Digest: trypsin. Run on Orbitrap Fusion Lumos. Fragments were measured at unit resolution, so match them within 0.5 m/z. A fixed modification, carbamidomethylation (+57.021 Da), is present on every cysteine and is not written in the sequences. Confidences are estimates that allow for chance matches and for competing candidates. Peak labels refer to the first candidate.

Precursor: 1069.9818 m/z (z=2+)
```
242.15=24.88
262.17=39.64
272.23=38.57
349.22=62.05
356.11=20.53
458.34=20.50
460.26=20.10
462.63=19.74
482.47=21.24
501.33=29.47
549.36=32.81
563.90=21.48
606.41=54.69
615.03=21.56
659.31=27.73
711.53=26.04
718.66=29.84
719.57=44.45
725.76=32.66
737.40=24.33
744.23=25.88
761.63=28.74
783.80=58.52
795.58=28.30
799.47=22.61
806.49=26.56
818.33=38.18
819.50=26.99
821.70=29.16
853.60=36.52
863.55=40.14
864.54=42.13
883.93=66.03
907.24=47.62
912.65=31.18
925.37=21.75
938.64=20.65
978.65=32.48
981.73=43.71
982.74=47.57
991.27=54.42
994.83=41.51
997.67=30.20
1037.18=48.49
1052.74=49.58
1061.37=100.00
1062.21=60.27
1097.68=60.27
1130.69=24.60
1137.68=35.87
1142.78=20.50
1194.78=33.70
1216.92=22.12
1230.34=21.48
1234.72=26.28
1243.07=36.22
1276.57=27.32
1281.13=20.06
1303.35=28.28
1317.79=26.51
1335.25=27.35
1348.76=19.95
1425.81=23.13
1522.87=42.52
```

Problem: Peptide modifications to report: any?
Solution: The answer is no.

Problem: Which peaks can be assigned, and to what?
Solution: b3-H2O+ = 242.15 | y2+ = 262.17 | y3+ = 349.22 | b4-H2O+ = 356.11 | a5+ = 460.26 | y5+ = 549.36 | y6+ = 606.41 | y14++ = 718.66 | y7+ = 719.57 | y8+ = 806.49 | y9+ = 863.55 | y19++ = 991.27 | prec-H2O++ = 1061.37 | y11+ = 1097.68 | y12+ = 1234.72 | b12+ = 1276.57 | y13+ = 1348.76 | y15+ = 1522.87

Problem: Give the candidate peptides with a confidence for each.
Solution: ASTNNESSNHSFGSLGSLSDK
Confidence in the match: firm, 99%

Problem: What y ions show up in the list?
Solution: y2, y3, y5, y6, y7, y8, y9, y11, y12, y13, y14, y15 and y19.

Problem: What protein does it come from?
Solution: Serine/threonine-protein kinase tousled-like 1 (TLK1, Q9UKI8), residues 87 to 107.